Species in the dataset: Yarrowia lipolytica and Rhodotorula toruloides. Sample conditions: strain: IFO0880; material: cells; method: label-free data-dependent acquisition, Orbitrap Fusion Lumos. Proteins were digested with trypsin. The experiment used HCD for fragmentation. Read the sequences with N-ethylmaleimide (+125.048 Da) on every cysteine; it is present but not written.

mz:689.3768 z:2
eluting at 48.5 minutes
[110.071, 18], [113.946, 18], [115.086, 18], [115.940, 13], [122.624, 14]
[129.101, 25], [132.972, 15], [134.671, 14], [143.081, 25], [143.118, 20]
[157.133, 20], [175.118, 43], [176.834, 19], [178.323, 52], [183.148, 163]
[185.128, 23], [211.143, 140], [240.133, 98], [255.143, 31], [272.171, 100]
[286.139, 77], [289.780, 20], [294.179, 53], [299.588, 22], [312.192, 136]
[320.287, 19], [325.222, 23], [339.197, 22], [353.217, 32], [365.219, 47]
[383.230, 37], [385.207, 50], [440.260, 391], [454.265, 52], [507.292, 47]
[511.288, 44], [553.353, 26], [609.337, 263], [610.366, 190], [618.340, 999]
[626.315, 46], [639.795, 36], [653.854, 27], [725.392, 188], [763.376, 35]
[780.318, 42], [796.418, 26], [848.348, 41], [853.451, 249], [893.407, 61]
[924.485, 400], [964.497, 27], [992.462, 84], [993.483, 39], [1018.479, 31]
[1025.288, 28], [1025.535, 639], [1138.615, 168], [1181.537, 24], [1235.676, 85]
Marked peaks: y1 (175.118); y2 (272.171); y4 (440.260); y6 (610.366); y7 (725.392); y8 (853.451); y9 (924.485); y10 (1025.535); y11 (1138.615); y12 (1235.676); y12++ (618.340); y13++ (653.854); b2 (143.081); b3 (240.133); b4 (353.217); b5 (454.265); y2-NH3 (255.143); y12-H2O++ (609.337); b6-H2O (507.292); a2 (115.086); a4 (325.222); int(PL-CO) (183.148); int(PL) (211.143); int(DGL) (286.139); int(PLT-H2O) (294.179); int(PLT) (312.192); int(APLT) (383.230); int(PLTAQ) (511.288); int(PLTAQD) (626.315)
Match: AAPLTAQDGLPAPR - near certain
Mods: none | Share of listed intensity explained: 84% | Bond coverage: 11 of 13 | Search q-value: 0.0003 | Residues the ladder does not order: G9-L10, P11-A12